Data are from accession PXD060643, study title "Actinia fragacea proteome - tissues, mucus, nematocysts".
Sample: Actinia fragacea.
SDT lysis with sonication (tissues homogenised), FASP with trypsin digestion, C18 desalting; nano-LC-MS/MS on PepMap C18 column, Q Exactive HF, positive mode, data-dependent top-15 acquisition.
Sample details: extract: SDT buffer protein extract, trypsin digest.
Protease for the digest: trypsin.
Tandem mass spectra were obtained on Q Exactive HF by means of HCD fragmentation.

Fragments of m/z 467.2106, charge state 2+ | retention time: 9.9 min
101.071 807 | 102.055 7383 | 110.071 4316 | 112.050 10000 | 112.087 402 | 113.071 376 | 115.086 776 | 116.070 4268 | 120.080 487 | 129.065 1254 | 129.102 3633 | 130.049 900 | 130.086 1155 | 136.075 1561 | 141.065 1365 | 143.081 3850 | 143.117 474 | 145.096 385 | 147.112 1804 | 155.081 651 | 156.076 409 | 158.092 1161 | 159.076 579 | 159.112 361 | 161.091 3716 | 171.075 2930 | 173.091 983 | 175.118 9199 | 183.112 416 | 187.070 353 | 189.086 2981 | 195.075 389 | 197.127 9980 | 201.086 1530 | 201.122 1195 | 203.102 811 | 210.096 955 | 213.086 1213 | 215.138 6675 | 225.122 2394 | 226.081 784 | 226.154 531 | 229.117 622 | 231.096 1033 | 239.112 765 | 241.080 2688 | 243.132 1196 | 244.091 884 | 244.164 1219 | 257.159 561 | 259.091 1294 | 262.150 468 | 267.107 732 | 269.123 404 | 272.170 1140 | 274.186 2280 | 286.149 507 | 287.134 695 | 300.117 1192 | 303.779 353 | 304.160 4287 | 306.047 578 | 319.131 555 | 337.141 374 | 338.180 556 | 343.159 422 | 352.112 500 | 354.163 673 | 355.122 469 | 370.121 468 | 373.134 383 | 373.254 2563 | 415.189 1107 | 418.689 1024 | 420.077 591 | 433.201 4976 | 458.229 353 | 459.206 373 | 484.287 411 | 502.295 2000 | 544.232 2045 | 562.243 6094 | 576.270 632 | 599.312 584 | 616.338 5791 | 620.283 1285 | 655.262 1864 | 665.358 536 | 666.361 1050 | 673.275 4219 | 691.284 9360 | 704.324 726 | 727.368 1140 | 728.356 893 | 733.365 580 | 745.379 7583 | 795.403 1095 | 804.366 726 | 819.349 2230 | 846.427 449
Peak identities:
m/z 175.118: y1
m/z 304.160: y2
m/z 433.201: y3
m/z 562.243: y4
m/z 691.284: y5
m/z 804.366: y6
m/z 243.132: b2
m/z 158.092: y1-NH3
m/z 286.149: y2-H2O
m/z 287.134: y2-NH3
m/z 415.189: y3-H2O
m/z 544.232: y4-H2O
m/z 673.275: y5-H2O
m/z 337.141: y5-H2O^2
m/z 225.122: b2-H2O
m/z 354.163: b3-H2O
m/z 102.055: a1
m/z 215.138: a2
m/z 112.087: imm R-NH3
Ranking: {"ELEEEER": 0.99}
Modifications: none | Elemental formula: C37H60N10O18 | Calculated mass: 932.4087 Da | Share of listed intensity explained: 34% | Bond coverage: 6 of 6 | Neutral mass: 932.407 Da